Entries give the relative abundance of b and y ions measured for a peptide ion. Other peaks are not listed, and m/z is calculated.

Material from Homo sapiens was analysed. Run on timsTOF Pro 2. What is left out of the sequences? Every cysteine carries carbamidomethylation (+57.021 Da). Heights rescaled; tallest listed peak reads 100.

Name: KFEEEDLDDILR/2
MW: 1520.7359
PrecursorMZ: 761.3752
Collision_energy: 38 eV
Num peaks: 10
516.314 92 y4
631.341 68 y5
663.298 60 b5
744.425 45 y6
778.325 100 b6
859.452 75 y7
891.409 63 b7
988.495 63 y8
1117.537 66 y9
1393.648 45 y11

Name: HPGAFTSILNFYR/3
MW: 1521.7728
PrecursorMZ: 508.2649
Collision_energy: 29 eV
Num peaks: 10
363.178 24 b4
485.251 34 y3
510.246 18 b5
599.294 100 y4
611.294 23 b6
698.326 29 b7
712.378 24 y5
811.410 20 b8
825.462 42 y6
912.494 14 y7

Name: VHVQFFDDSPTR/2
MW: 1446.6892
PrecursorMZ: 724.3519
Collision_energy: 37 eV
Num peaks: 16
237.135 73 b2
276.167 35 y2
336.203 53 b3
373.219 70 y3
460.251 44 y4
464.262 100 b4
575.278 66 y5
611.330 30 b5
690.305 30 y6
758.398 65 b6
837.374 31 y7
873.425 24 b7
984.442 40 y8
988.452 34 b8
1112.501 31 y9
1211.569 50 y10

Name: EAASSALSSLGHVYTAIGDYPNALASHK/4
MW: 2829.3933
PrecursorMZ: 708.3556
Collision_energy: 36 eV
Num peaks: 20
419.233 52 y8^2
442.241 46 y4
500.764 44 y9^2
517.225 26 b6
555.325 79 y5
586.788 54 y11^2
626.362 50 y6
717.341 37 b8
729.373 48 y14^2
737.862 82 b15^2
740.405 25 y7
837.458 100 y8
917.457 35 b10
1000.521 37 y9
1014.021 45 y19^2
1057.537 33 y20^2
1101.053 50 y21^2
1115.548 25 y10
1172.569 23 y11
1193.114 55 y23^2

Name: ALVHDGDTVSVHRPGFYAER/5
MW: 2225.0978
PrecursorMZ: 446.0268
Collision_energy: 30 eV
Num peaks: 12
304.162 57 y2
343.169 76 y5^2
498.257 78 y8^2
538.262 53 y4
566.786 69 y9^2
659.836 100 y11^2
685.330 99 y5
708.331 20 b7
742.352 18 y6
809.379 50 b8
839.405 37 y7
995.506 13 y8

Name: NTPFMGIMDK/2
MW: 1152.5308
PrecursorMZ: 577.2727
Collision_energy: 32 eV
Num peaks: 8
262.140 38 y2
393.180 89 y3
460.219 75 b4
506.264 69 y4
563.286 74 y5
694.326 100 y6
841.395 96 y7
938.447 72 y8

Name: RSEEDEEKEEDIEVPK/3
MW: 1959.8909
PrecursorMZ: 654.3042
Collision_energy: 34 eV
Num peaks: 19
244.166 41 y2
373.183 51 b3
472.277 34 y4
543.787 27 y9^2
566.741 49 b9^2
585.361 51 y5
617.253 100 b5
631.263 38 b10^2
672.830 20 y11^2
688.776 57 b11^2
700.388 43 y6
746.295 44 b6
809.839 36 b13^2
829.430 41 y7
859.374 57 b14^2
875.338 78 b7
958.473 28 y8
1003.433 45 b8
1261.518 33 b10

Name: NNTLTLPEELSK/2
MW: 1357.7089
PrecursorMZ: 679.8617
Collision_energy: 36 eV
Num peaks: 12
229.093 21 b2
330.141 41 b3
476.271 31 y4
544.273 32 b5
605.314 39 y5
657.357 8 b6
702.367 100 y6
815.451 34 y7
883.452 23 b8
916.499 63 y8
1029.583 7 y9
1130.630 23 y10

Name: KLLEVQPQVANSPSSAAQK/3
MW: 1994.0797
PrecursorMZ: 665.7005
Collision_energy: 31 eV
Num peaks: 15
468.779 85 b8^2
530.275 55 y11^2
553.832 63 b10^2
583.381 48 b5
591.310 79 y6
654.370 63 b12^2
688.362 72 y7
711.440 50 b6
775.394 88 y8
889.437 67 y9
936.551 86 b8
960.474 100 y10
1035.620 62 b9
1059.543 35 y11
1106.657 18 b10

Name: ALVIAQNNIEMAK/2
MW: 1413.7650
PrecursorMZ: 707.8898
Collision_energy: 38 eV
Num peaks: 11
284.197 55 b3
397.281 57 b4
468.318 52 b5
478.233 100 y4
591.317 29 y5
705.360 26 y6
819.403 28 y7
937.547 13 b9
947.461 21 y8
1018.499 30 y9
1131.583 19 y10

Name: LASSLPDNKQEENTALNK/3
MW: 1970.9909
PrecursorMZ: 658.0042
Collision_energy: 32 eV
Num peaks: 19
261.156 16 y2
272.160 23 b3
359.193 18 b4
374.240 23 y3
445.277 15 y4
472.277 21 b5
546.325 18 y5
592.301 22 b11^2
644.828 32 y11^2
660.367 16 y6
750.868 100 y13^2
789.410 23 y7
798.399 15 b8
807.410 24 y14^2
850.926 34 y15^2
894.442 44 y16^2
918.453 18 y8
929.961 32 y17^2
1046.511 14 y9

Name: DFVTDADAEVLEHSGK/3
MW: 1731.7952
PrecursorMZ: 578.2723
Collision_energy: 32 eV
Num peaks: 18
263.103 100 b2
362.171 43 b3
428.225 26 y4
463.219 34 b4
485.254 54 y9^2
542.767 53 y10^2
557.268 16 y5
578.286 76 y11^2
635.799 42 y12^2
670.352 20 y6
686.323 60 y13^2
735.857 32 y14^2
769.420 32 y7
835.347 22 b8
898.463 54 y8
969.500 33 y9
1084.527 31 y10
1155.564 45 y11